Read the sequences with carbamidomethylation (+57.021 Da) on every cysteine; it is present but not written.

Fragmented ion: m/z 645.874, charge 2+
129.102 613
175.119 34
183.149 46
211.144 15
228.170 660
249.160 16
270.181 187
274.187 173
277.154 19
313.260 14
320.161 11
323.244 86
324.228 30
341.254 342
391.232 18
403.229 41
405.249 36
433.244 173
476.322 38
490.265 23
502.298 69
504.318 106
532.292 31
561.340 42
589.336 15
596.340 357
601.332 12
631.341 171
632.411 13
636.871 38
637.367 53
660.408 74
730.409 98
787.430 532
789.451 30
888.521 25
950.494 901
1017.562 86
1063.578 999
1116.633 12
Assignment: VKIYGVEVEVR (prob. 0.99)
Modified residues: none
Measured neutral mass: 1289.733 Da
Marked peaks: [(175.119, "y1+"), (274.187, "y2+"), (403.229, "y3+"), (502.298, "y4+"), (631.341, "y5+"), (730.409, "y6+"), (787.430, "y7+"), (950.494, "y8+"), (1063.578, "y9+"), (532.292, "y9++"), (596.340, "y10++"), (228.170, "b2+"), (341.254, "b3+"), (504.318, "b4+"), (561.340, "b5+"), (660.408, "b6+"), (789.451, "b7+"), (888.521, "b8+"), (1017.562, "b9+"), (1116.633, "b10+"), (211.144, "b2-NH3+"), (323.244, "b3-H2O+"), (324.228, "b3-NH3+"), (313.260, "a3+"), (476.322, "a4+"), (632.411, "a6+"), (636.871, "precursor-H2O++"), (637.367, "precursor-NH3++"), (249.160, "int IY-CO"), (277.154, "int IY"), (320.161, "int YGV"), (405.249, "int KIY"), (433.244, "int IYGV")]

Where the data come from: Sample details: run type: standard. Peptides were fragmented with HCD. The sample consists of synthetic peptides.